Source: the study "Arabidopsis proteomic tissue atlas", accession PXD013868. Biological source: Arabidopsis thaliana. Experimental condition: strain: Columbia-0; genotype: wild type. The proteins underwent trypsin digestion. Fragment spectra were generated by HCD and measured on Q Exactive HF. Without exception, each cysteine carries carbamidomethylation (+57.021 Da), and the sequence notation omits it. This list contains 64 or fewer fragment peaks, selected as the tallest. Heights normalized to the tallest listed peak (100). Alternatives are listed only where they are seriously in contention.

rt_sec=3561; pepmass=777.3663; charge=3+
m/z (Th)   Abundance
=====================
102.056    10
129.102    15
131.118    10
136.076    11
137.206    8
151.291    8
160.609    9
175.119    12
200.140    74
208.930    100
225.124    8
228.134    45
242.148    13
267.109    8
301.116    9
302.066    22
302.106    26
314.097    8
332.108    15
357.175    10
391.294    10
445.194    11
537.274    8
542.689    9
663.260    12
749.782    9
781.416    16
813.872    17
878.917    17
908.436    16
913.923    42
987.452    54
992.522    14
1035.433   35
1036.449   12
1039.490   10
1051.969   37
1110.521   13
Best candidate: NLEFAEGSDDREVTFSKEEK
Certainty: uncertain
Neutral mass: 2329.077 Da
Identified fragments: 102.056 (E immonium) | 129.102 (y1-H2O) | 200.140 (a2) | 228.134 (b2) | 357.175 (b3) | 813.872 (y14++) | 913.923 (y16++) | 987.452 (y17++) | 1051.969 (y18++)